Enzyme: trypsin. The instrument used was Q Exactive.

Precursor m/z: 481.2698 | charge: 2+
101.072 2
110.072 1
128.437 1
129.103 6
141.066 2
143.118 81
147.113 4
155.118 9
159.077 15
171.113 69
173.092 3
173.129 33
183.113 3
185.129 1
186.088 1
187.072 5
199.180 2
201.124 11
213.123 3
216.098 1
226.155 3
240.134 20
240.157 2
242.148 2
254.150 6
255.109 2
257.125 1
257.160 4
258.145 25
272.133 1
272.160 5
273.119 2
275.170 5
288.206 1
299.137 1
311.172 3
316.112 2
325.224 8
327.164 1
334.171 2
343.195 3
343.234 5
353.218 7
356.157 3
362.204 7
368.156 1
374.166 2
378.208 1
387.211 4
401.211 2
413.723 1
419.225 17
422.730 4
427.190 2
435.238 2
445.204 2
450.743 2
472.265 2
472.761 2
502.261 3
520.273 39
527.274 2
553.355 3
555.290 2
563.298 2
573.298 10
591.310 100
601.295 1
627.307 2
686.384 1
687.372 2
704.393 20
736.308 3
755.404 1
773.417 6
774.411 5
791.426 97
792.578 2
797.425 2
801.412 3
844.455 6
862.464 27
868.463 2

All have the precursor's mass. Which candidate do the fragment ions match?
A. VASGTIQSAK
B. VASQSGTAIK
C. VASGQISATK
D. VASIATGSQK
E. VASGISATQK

VASIATGSQK, option D.

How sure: 99%
Fragment assignments: immonium Q at 101.072, y1-18 at 129.103, int AS-18 at 141.066, a2 at 143.118, y1 at 147.113, int AS at 159.077, b2 at 171.113, int AT at 173.092, int SI-28 at 173.129, int SI-18 at 183.113, int IA at 185.129, int SI at 201.124, int SQ at 216.098, b3-18 at 240.134, int ASI-18 at 254.150, int GSQ-18 at 255.109, y2-18 at 257.160, b3 at 258.145, int ASI at 272.160, int GSQ at 273.119, y2 at 275.170, int ASIA at 343.195, b4-18 at 353.218, y3 at 362.204, int TGSQ at 374.166, y8-18^2+ at 387.211, y4-18 at 401.211, y4 at 419.225, y9-18^2+ at 422.730, prec-18^2+ at 472.265, prec-17^2+ at 472.761, y5-18 at 502.261, y5 at 520.273, y6-18 at 573.298, y6 at 591.310, y7-18 at 686.384, b8 at 687.372, y7 at 704.393, y8-18 at 773.417, y8 at 791.426, y9-18 at 844.455, y9 at 862.464